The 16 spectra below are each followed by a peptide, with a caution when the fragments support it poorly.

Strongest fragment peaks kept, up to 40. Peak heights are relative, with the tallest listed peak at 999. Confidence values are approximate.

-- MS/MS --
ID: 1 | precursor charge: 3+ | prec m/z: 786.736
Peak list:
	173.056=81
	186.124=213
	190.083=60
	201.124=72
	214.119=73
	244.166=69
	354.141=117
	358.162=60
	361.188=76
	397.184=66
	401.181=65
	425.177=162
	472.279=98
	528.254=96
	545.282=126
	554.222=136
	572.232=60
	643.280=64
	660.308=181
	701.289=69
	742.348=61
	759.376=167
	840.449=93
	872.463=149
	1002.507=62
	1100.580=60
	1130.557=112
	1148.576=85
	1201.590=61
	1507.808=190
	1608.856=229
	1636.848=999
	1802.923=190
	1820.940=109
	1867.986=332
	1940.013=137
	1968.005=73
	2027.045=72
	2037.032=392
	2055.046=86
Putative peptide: NVFEPLGMEASTLKPAAEPVEK at M+1 - 0.60
Identified fragments: y4 (472.279) | y8 (840.449) | y18 (1867.986) | b2 (214.119) | b3 (361.188) | a2 (186.124)

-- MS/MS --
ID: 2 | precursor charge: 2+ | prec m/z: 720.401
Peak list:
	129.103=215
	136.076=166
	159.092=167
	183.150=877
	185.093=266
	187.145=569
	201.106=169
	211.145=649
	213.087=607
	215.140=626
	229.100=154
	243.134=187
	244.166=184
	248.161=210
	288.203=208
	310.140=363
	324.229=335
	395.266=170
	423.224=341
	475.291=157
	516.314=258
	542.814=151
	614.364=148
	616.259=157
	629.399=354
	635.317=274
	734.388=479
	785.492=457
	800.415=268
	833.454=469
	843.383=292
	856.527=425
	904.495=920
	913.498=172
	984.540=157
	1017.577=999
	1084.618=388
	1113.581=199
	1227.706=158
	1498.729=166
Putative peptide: PDPILAVVC(cam)GAVTK - 0.99
Elemental formula: C64H110N16O19S | Calculated monoisotopic mass: 1438.7854 Da | Protein's organism: Sordaria macrospora
Identified fragments: y2 (248.161) | y5 (475.291) | y6 (635.317) | y7 (734.388) | y8 (833.454) | y9 (904.495) | y10 (1017.577) | y12 (1227.706) | y12^2+ (614.364) | b2 (213.087) | b3 (310.140) | b4 (423.224) | y1-18 (129.103) | a2 (185.093) | PIL internal (324.229) | PILA internal (395.266)

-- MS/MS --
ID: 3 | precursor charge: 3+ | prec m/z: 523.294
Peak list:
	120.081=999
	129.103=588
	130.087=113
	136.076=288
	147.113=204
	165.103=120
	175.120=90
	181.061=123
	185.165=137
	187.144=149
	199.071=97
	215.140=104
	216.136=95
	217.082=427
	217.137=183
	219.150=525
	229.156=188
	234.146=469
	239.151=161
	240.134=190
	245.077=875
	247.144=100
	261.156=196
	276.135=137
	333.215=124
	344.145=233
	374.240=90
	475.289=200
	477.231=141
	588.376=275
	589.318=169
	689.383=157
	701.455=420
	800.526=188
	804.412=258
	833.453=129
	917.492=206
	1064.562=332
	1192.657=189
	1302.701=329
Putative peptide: VFQKFLDENLVSK at M+1 - 0.99
Elemental formula: C73H115N17O21 | Calculated monoisotopic mass: 1565.8453 Da | Protein's organism: Sordaria macrospora
Identified fragments: y1 (147.113) | y2 (234.146) | y3 (333.215) | y6 (689.383) | y7 (804.412) | y8 (917.492) | y9 (1064.562) | y10 (1192.657) | b2 (247.144) | y1-18 (129.103) | y1-17 (130.087) | y2-18 (216.136) | y4-17^2+ (215.140) | y11-18 (1302.701) | a2 (219.150) | DE-28 internal (217.082) | DE internal (245.077) | FQ internal (276.135) | imm. F (120.081)

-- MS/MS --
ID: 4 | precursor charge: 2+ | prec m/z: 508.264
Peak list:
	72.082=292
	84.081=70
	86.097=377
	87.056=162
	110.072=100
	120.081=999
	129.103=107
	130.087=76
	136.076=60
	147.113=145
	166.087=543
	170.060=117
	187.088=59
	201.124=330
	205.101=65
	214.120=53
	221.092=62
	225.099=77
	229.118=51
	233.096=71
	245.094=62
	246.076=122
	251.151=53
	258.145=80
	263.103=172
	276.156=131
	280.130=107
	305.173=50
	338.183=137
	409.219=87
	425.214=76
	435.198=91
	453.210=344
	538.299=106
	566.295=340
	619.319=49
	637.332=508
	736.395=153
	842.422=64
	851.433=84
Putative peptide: DLSHIAVNF - 0.99
Elemental formula: C46H70N12O14 | Calculated monoisotopic mass: 1014.5134 Da | Protein's organism: Sordaria macrospora
Identified fragments: y1 (166.087) | y2 (280.130) | b2 (229.118) | b4 (453.210) | b5 (566.295) | b6 (637.332) | b7 (736.395) | y2-17 (263.103) | b4-18 (435.198) | b6-18 (619.319) | a2 (201.124) | a4 (425.214) | a5 (538.299) | VN internal (214.120) | SH internal (225.099) | HI internal (251.151) | LSH internal (338.183) | SHIA internal (409.219) | imm. V (72.082) | imm. L/I (86.097) | imm. N (87.056) | imm. H (110.072) | imm. F (120.081)

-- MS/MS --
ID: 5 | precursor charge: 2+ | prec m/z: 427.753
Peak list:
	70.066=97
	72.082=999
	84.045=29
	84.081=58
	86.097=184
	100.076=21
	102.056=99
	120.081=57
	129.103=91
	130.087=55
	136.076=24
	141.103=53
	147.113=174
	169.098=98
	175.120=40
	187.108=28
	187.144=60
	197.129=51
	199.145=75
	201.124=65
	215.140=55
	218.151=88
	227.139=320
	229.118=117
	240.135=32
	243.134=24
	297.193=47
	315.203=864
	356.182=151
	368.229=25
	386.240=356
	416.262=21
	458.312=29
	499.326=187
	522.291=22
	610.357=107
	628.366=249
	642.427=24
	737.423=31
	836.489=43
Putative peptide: (fo)-VVEIAPAK - 0.80
Identified fragments: y1 (147.113) | y2 (218.151) | y3 (315.203) | y4 (386.240) | y5 (499.326) | y6 (628.366) | b2 (227.139) | b3 (356.182) | y1-18 (129.103) | y1-17 (130.087) | y2-17 (201.124) | y3-18 (297.193) | y4-18 (368.229) | y6-18 (610.357) | b5-18 (522.291) | a1 (100.076) | a2 (199.145) | AP-28 internal (141.103) | AP internal (169.098) | EI-28 internal (215.140) | VE internal (229.118) | APA internal (240.135) | EI internal (243.134) | imm. P (70.066) | imm. V (72.082) | imm. E-18 (84.045) | imm. K-17 (84.081) | imm. L/I (86.097) | imm. E (102.056)

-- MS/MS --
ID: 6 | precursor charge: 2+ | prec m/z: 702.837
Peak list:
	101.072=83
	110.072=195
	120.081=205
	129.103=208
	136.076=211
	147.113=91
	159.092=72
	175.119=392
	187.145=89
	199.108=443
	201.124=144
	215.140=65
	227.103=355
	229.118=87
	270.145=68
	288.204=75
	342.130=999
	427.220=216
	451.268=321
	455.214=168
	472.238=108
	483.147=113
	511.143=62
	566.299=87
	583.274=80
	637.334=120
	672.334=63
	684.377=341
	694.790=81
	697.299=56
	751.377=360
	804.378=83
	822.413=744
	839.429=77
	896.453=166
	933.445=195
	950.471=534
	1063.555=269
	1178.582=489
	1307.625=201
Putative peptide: PEDLQANADYIR - 0.99
Elemental formula: C60H93N17O22 | Calculated monoisotopic mass: 1403.6681 Da | Protein's organism: Sordaria macrospora
Identified fragments: y1 (175.119) | y2 (288.204) | y3 (451.268) | y4 (566.299) | y5 (637.334) | y6 (751.377) | y7 (822.413) | y8 (950.471) | y9 (1063.555) | y10 (1178.582) | y11 (1307.625) | b2 (227.103) | b3 (342.130) | b4 (455.214) | b5 (583.274) | y8-17 (933.445) | a2 (199.108) | a4 (427.220) | DL-28 internal (201.124) | DL internal (229.118) | imm. Q (101.072) | imm. Y (136.076)

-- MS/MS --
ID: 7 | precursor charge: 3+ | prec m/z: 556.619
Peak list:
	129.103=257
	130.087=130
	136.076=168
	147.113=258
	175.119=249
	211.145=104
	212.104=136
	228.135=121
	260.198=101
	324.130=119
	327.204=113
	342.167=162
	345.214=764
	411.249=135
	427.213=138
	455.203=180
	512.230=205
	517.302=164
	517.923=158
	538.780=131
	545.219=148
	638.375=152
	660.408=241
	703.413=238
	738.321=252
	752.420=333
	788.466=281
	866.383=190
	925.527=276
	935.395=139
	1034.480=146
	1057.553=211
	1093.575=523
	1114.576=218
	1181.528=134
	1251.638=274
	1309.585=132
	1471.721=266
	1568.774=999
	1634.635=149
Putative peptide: VPGYHGPEQSVEQLK - 0.99
Elemental formula: C74H114N20O24 | Calculated monoisotopic mass: 1666.8315 Da | Protein's organism: Sordaria macrospora
Identified fragments: y1 (147.113) | y2 (260.198) | y4 (517.302) | y9 (1057.553) | y10 (1114.576) | y11 (1251.638) | y13 (1471.721) | y14 (1568.774) | y1-18 (129.103) | y1-17 (130.087) | b10-18 (1034.480) | PGYH internal (455.203) | PGYHG internal (512.230) | imm. Y (136.076)

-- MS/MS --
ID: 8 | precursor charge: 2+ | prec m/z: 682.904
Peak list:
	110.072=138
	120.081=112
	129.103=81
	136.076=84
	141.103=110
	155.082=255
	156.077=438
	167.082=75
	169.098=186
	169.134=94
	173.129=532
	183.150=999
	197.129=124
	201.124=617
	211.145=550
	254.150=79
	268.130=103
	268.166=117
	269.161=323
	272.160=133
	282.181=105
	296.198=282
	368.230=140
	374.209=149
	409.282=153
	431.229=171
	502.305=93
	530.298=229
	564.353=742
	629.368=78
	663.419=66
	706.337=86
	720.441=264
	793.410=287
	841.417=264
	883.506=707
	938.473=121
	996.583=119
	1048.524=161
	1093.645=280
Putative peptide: SIAPIYGVPVVLH - 0.90
Elemental formula: C66H105N15O16 | Calculated monoisotopic mass: 1363.7864 Da | Protein's organism: Sordaria macrospora
Identified fragments: y1 (156.077) | y2 (269.161) | y3 (368.230) | y5 (564.353) | y6 (663.419) | y7 (720.441) | y8 (883.506) | y9 (996.583) | y10 (1093.645) | b2 (201.124) | b3 (272.160) | b3-18 (254.150) | a2 (173.129) | AP-28 internal (141.103) | AP internal (169.098) | VP-28 internal (169.134) | PI-28 internal (183.150) | VP internal (197.129) | PI internal (211.145) | IAP internal (282.181) | VPV internal (296.198) | PIY internal (374.209) | PVVL internal (409.282) | PIYG internal (431.229) | PIYGV internal (530.298) | imm. H (110.072) | imm. Y (136.076)

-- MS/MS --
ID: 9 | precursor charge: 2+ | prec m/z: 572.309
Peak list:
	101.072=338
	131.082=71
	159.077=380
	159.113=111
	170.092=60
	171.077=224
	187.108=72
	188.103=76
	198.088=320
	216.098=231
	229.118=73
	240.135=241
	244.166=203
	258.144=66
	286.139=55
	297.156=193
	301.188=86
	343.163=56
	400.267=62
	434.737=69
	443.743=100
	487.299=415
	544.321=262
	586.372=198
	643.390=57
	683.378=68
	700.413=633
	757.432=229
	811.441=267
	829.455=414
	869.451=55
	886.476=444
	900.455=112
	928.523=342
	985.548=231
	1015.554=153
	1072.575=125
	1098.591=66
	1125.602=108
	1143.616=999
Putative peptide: ASVE(cam)NVSRPK - 0.65 or (cam)-ASVENVSRPK - 0.10
Same sequence; the site is what is uncertain.
Identified fragments for the first candidate: y2 (244.166) | y3 (400.267) | y4 (487.299) | y5 (586.372) | y6 (700.413) | y7 (886.476) | y7^2+ (443.743) | y8 (985.548) | y9 (1072.575) | b2 (159.077) | b3 (258.144) | b8 (900.455) | y6-17 (683.378) | y7-17 (869.451) | y7-18^2+ (434.737) | b3-18 (240.135) | a2 (131.082) | prec (1143.616) | SV-28 internal (159.113) | SV internal (187.108) | VE(cam) internal (286.139)

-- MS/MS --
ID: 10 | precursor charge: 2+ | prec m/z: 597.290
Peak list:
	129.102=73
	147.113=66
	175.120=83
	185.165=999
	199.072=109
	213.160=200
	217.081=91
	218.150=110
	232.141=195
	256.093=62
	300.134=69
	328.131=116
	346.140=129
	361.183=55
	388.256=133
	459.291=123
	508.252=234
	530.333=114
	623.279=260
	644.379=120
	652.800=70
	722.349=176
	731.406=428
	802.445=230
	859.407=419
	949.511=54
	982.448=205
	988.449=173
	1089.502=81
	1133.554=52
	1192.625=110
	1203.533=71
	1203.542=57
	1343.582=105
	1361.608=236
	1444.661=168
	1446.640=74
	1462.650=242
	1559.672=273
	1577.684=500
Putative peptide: ES(fo)FASNAAGLAK - 0.40 or (fo)-ESFASNAAGLAK - 0.20
Same sequence; the site is what is uncertain.
Identified fragments for the first candidate: y1 (147.113) | y2 (218.150) | y4 (388.256) | y5 (459.291) | y6 (530.333) | y7 (644.379) | y8 (731.406) | y9 (802.445) | y10 (949.511) | y1-18 (129.102) | a2 (217.081)

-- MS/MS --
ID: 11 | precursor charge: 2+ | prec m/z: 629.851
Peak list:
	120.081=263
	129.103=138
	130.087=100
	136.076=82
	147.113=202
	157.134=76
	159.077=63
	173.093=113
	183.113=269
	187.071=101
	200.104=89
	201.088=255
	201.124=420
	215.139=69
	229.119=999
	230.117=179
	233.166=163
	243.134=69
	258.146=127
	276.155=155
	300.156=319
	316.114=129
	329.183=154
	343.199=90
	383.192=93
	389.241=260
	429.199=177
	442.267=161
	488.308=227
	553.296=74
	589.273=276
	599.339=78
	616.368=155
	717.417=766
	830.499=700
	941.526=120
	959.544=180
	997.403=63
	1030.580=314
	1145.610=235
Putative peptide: LDAQ(deam)LTQVLEK - 0.99
Elemental formula: C55H95N13O20 | Calculated monoisotopic mass: 1257.6816 Da | Protein's organism: Sordaria macrospora
Identified fragments: y1 (147.113) | y2 (276.155) | y3 (389.241) | y4 (488.308) | y5 (616.368) | y6 (717.417) | y7 (830.499) | y8 (959.544) | y9 (1030.580) | y10 (1145.610) | b2 (229.119) | b3 (300.156) | b4 (429.199) | y1-18 (129.103) | y1-17 (130.087) | y2-18 (258.146) | y5-17 (599.339) | y8-18 (941.526) | a2 (201.124) | DA-28 internal (159.077) | AQ(deam)-28 internal (173.093) | DA internal (187.071) | AQ(deam) internal (201.088) | LT internal (215.139) | Q(deam)L internal (243.134) | DAQ(deam) internal (316.114) | TQV internal (329.183) | LTQ internal (343.199) | LTQV internal (442.267)

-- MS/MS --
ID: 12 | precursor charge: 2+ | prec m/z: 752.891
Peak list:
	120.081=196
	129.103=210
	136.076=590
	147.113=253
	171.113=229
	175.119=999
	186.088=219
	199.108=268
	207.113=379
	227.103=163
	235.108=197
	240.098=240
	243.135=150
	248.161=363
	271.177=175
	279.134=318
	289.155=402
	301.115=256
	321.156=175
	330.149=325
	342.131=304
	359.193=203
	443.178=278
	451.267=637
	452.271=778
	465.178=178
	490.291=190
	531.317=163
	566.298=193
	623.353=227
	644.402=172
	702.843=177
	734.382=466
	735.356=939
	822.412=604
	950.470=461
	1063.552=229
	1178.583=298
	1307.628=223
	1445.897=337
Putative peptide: (fo)-FLEQQNQVLETK - 0.40
Identified fragments: y1 (147.113) | y2 (248.161) | y4 (490.291) | b2 (289.155) | y1-18 (129.103) | y3-18 (359.193) | imm. F (120.081)

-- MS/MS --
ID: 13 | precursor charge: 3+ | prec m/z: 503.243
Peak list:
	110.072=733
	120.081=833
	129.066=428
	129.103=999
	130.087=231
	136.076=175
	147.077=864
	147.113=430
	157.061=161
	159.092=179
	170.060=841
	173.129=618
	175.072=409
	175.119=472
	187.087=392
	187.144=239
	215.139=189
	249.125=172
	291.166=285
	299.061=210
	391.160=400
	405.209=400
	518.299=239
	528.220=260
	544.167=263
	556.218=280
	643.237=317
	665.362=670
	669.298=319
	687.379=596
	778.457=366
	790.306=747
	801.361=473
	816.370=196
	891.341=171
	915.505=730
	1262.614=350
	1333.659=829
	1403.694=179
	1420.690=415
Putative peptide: SSAD(-h2o)SYHLFINGSK - 0.70 or SSADS(-h2o)YHLFINGSK - 0.15
Same sequence; the site is what is uncertain.
Protein's organism: Sordaria macrospora
Identified fragments for the first candidate: y1 (147.113) | y3 (291.166) | y4 (405.209) | y5 (518.299) | y6 (665.362) | y7 (778.457) | y8 (915.505) | y11 (1262.614) | y12 (1333.659) | y13 (1420.690) | b2 (175.072) | y1-18 (129.103) | y1-17 (130.087) | b2-18 (157.061) | a2 (147.077) | imm. H (110.072) | imm. F (120.081) | imm. Y (136.076)

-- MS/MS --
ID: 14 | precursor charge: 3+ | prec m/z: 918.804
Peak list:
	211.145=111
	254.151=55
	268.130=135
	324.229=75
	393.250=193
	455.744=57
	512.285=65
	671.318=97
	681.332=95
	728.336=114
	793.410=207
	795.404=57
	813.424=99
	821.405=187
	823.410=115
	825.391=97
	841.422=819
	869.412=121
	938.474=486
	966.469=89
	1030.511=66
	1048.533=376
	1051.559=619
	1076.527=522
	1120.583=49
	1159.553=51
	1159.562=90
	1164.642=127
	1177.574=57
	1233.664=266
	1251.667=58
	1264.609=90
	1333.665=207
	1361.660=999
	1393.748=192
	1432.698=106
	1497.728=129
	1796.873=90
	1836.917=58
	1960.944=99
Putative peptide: LGHSEFGLPILSAAPST(fo)PGTPVESSFK - 0.30 or LGHSEFGLPILSAAPSTPGTPVES(fo)SFK - 0.20 or LGHSEFGLPILSAAPSTPGTPVESS(fo)FK - 0.20 or LGHSEFGLPILSAAPSTPGT(fo)PVESSFK - 0.10
Same sequence; the site is what is uncertain.
Protein's organism: Sordaria macrospora
Identified fragments for the first candidate: y7 (793.410) | y10 (1048.533) | y11 (1177.574) | y12 (1264.609) | y13 (1361.660) | y13^2+ (681.332) | y14 (1432.698) | b6 (671.318) | b7 (728.336) | b8 (841.422) | b9 (938.474) | b10 (1051.559) | b11 (1164.642) | b12 (1251.667) | b14 (1393.748) | y11-18 (1159.562) | b8-18 (823.410) | b12-18 (1233.664) | a8 (813.424) | LP internal (211.145) | LPI internal (324.229)

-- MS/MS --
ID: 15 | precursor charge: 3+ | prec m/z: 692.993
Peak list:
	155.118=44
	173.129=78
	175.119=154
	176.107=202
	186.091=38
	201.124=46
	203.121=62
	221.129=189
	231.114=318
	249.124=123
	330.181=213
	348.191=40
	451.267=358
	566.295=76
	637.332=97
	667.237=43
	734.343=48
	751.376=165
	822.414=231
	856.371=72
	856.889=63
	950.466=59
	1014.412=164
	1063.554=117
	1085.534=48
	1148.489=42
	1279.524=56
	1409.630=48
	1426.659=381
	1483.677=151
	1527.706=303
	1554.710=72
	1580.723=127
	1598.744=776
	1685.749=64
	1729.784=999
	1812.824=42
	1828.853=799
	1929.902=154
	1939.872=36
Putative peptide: FTVMATPEDLQANADYIR + a sodium ion in place of a proton (+21.982 Da) (site open) - 0.90
Protein's organism: Sordaria macrospora
Identified fragments: y1 (175.119) | y3 (451.267) | y4 (566.295) | y5 (637.332) | y6 (751.376) | y7 (822.414) | y8 (950.466) | y9 (1063.554) | y12 (1426.659) | y13 (1527.706) | y14 (1598.744) | y15 (1729.784) | y16 (1828.853) | y17 (1929.902) | b2 (249.124) | b3 (348.191) | y6-17 (734.343) | y12-17 (1409.630) | y14-18 (1580.723) | y15-17^2+ (856.889) | b2-18 (231.114) | b3-18 (330.181) | a2 (221.129) | TV-28 internal (173.129) | TV internal (201.124)

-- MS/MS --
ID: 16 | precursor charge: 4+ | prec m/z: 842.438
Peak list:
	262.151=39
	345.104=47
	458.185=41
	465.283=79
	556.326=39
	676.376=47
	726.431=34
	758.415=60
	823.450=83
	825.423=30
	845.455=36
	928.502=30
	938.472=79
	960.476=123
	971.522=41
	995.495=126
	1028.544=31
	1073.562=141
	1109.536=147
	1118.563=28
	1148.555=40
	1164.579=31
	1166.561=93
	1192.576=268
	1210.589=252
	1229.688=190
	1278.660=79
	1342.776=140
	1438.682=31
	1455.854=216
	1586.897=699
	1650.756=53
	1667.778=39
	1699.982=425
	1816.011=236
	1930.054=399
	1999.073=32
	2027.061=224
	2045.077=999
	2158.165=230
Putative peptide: IITHPNFNGNTLDND(cam)IMLIKLSSPATLNSR - 0.10 or IITHPNFNGNTLD(cam)NDIMLIKLSSPATLNSR - 0.10 or IITHPNFNGNTLDNDIMLIK(cam)LSSPATLNSR - 0.10 or IITHPNFNGNTLDNDIM(cam)LIKLSSPATLNSR - 0.05
Same sequence; the site is what is uncertain.
Identified fragments for the first candidate: y2 (262.151) | y7 (758.415) | y8 (845.455) | y16 (1816.011) | y17 (1930.054) | y18 (2045.077) | y19 (2158.165) | b4 (465.283) | b6 (676.376) | b7 (823.450) | y10-17 (1028.544) | y18-18 (2027.061) | b11-17 (1192.576)

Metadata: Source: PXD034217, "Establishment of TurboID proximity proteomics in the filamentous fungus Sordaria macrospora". The sample comes from Sordaria macrospora. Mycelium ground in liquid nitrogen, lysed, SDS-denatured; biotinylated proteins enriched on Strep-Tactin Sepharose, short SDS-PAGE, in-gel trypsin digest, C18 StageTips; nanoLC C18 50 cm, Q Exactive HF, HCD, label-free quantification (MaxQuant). Proteolysis was carried out with trypsin. The instrument used was Q Exactive HF. Where isotope peaks gave a fragment's charge, it was converted to its singly charged m/z.